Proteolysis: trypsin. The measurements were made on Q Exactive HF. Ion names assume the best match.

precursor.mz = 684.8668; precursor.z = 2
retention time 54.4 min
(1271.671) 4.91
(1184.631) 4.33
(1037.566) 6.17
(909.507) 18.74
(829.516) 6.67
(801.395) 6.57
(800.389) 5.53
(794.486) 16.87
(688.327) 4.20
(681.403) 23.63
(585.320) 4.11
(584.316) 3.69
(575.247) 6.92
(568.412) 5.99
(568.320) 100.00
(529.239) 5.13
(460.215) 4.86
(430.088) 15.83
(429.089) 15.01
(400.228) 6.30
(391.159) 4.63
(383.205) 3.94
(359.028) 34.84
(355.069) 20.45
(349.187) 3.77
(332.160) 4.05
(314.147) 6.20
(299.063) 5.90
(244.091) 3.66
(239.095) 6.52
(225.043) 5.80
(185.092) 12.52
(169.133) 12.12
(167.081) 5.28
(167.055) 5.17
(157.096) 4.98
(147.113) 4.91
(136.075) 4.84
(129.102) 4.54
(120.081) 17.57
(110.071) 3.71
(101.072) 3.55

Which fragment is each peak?
400.228	y4
568.320	y6 +PA
681.403	y7 +I
794.486	y8 +L
909.507	y9 +D
1037.566	y10 +Q
1184.631	y11 +F
1271.671	y12 +S
185.092	b2 +PS
332.160	b3 +F
460.215	b4 +Q
575.247	b5 +D
688.327	b6 +L
383.205	y4-NH3
584.316	y11-NH3++
167.081	b2-H2O
314.147	b3-H2O
157.096	a2
244.091	int QD
391.159	int FQD
101.072	immonium Q
120.081	immonium F

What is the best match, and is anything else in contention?
PSFQDLIPAPAGR (0.99)

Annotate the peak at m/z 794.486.
Identity of m/z 794.486: y8 - the last 8 residues (LIPAPAGR), charge 1+.

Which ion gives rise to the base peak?
m/z 568.320 represents y6, namely the last 6 residues (PAPAGR), charge 1+.

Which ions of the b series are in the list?
b2, b3, b4, b5 and b6.